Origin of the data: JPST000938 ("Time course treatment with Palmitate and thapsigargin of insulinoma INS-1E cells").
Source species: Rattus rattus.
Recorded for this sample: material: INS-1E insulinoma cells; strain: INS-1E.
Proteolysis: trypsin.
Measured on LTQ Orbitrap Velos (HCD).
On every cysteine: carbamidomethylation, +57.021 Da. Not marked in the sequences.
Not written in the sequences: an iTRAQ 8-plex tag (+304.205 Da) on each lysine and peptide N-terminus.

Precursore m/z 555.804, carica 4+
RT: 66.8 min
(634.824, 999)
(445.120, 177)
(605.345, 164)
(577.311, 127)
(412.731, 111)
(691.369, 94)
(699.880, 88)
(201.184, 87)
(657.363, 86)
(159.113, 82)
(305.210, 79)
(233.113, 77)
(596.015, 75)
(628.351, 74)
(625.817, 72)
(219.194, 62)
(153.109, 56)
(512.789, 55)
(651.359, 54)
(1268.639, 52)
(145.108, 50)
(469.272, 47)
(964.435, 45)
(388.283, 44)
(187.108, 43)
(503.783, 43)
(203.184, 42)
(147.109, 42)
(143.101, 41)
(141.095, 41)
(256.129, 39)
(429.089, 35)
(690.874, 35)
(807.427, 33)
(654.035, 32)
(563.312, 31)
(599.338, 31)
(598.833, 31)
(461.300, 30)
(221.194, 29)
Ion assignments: 233.11 = y2+ | 412.73 = b4++ | 469.27 = b5++ | 512.79 = b6++ | 577.31 = b7++ | 1268.64 = b8+ | 634.82 = b8++ | 691.37 = b9++ | 605.35 = b10+++ | 807.43 = b4-NH3+ | 503.78 = b6-H2O++ | 625.82 = b8-H2O++ | 159.11 = int. SV-CO | 187.11 = int. SV | 305.21 = tag ion
Hits:
1. TFRDISEDLKSSVD: 0.99
Modifications: only the fixed ones
Calculated mass: 2219.1895 Da
Intensity explained: 61%
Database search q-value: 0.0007
Precursor neutral mass: 2219.187 Da
Order taken from the database: T1-D4, V13-D14